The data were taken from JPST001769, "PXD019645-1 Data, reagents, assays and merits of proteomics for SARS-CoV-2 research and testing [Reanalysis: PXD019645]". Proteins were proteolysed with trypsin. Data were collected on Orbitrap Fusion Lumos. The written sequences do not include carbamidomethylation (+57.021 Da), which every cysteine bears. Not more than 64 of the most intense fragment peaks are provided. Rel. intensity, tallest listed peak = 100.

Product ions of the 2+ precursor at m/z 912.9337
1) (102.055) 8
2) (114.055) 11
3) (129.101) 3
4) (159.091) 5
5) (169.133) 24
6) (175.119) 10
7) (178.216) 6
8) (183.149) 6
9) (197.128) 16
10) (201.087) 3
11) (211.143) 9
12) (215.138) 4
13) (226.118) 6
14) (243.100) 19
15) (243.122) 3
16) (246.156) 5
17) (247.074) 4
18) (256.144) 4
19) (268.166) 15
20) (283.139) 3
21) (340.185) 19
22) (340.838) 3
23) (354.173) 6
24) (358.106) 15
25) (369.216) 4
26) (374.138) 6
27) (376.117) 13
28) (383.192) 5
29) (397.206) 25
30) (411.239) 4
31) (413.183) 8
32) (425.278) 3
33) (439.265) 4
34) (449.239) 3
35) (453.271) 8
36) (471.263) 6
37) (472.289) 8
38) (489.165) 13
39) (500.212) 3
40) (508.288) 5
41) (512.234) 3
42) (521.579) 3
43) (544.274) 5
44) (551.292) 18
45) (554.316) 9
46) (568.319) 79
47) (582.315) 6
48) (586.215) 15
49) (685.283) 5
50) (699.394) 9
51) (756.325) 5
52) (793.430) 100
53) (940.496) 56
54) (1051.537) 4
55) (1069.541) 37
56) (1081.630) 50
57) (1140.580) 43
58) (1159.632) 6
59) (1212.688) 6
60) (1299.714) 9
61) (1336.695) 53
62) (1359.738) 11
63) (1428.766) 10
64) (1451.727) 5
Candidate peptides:
1. [Acetyl]-AEMDPVAEFPQPPGAAR, probability 0.99
Modified residues: acetylation on the N-terminus; Molecular formula: C80H121N21O26S; Theoretical neutral mass: 1823.8512 Da; Cleavages seen: 13 of 16; Order not fixed by the main ion series: P10-Q11, P13-A15
Assigned peaks:
1) (102.055) 8 = imm E
2) (114.055) 11 = b1+
3) (129.101) 3 = none
4) (159.091) 5 = none
5) (169.133) 24 = int PV-CO
6) (175.119) 10 = y1+
7) (178.216) 6 = none
8) (183.149) 6 = none
9) (197.128) 16 = int PV
10) (201.087) 3 = int AE
11) (211.143) 9 = none
12) (215.138) 4 = none
13) (226.118) 6 = int PQ
14) (243.100) 19 = b2+
15) (243.122) 3 = none
16) (246.156) 5 = y2+
17) (247.074) 4 = int MD
18) (256.144) 4 = none
19) (268.166) 15 = int PVA
20) (283.139) 3 = none
21) (340.185) 19 = none
22) (340.838) 3 = none
23) (354.173) 6 = none
24) (358.106) 15 = int EMD-H2O
25) (369.216) 4 = none
26) (374.138) 6 = b3+
27) (376.117) 13 = int EMD
28) (383.192) 5 = int DPVA
29) (397.206) 25 = int PVAE
30) (411.239) 4 = none
31) (413.183) 8 = none
32) (425.278) 3 = none
33) (439.265) 4 = none
34) (449.239) 3 = none
35) (453.271) 8 = none
36) (471.263) 6 = y5+
37) (472.289) 8 = none
38) (489.165) 13 = b4+
39) (500.212) 3 = none
40) (508.288) 5 = none
41) (512.234) 3 = none
42) (521.579) 3 = none
43) (544.274) 5 = int PVAEF
44) (551.292) 18 = y6-NH3+
45) (554.316) 9 = none
46) (568.319) 79 = y6+
47) (582.315) 6 = none
48) (586.215) 15 = b5+
49) (685.283) 5 = b6+
50) (699.394) 9 = none
51) (756.325) 5 = b7+
52) (793.430) 100 = y8+
53) (940.496) 56 = y9+
54) (1051.537) 4 = y10-H2O+
55) (1069.541) 37 = y10+
56) (1081.630) 50 = none
57) (1140.580) 43 = y11+
58) (1159.632) 6 = none
59) (1212.688) 6 = none
60) (1299.714) 9 = none
61) (1336.695) 53 = y13+
62) (1359.738) 11 = none
63) (1428.766) 10 = none
64) (1451.727) 5 = y14+